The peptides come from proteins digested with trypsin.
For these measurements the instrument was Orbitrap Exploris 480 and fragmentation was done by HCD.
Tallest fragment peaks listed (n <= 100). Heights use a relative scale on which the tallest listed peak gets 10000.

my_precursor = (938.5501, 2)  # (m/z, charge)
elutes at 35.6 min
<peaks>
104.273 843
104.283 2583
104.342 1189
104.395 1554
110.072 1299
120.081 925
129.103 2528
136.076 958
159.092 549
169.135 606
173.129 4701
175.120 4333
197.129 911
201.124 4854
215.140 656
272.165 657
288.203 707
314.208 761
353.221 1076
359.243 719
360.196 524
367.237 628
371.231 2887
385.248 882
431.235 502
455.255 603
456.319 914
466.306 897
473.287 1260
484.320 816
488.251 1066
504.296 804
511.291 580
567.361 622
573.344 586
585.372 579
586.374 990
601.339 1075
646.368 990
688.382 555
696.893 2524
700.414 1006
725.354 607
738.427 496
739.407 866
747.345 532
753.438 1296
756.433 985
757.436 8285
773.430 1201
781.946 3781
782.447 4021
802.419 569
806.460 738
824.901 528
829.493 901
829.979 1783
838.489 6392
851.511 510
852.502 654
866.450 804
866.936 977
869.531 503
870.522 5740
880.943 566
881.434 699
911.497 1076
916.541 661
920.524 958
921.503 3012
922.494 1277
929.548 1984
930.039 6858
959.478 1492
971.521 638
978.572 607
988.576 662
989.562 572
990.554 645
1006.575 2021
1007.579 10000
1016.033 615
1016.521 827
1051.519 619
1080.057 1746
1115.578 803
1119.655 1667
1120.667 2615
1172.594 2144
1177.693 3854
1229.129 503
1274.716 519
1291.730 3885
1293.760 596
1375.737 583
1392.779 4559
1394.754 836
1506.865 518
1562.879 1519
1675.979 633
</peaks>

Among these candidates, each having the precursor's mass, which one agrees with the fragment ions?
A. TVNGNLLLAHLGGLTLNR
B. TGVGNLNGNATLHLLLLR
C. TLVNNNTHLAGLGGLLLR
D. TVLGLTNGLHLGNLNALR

Best fit: D

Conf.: 99%
Annotation: Imm-H 110.072, a2 173.129, y1 175.120, internal LT-H2O 197.129, b2 201.124, internal LT 215.140, y2 288.203, b3 314.208, b4-H2O 353.221, y3 359.243, b4 371.231, internal LGLT 385.248, a5 456.319, b5-H2O 466.306, y4 473.287, b5 484.320, y9²⁺ 504.296, b6-H2O 567.361, b6 585.372, y5 586.374, y12²⁺ 646.368, y13-NH3²⁺ 688.382, y13²⁺ 696.893, y6 700.414, b8-H2O 738.427, b8-NH3 739.407, y14²⁺ 753.438, b8 756.433, y7 757.436, y15-NH3²⁺ 773.430, y15²⁺ 781.946, y15²⁺ 13C 782.447, y16-H2O²⁺ 829.493, y16-NH3²⁺ 829.979, y16²⁺ 838.489, b9-H2O 851.511, y8 870.522, prec-H2O²⁺ 929.548, prec-NH3²⁺ 930.039, b10-H2O 988.576, y9-NH3 990.554, b10 1006.575, y9 1007.579, b11 1119.655, y10 1120.667, y11 1177.693, y12-NH3 1274.716, y12 1291.730, y13-NH3 1375.737, y13 1392.779, y15 1562.879, y16 1675.979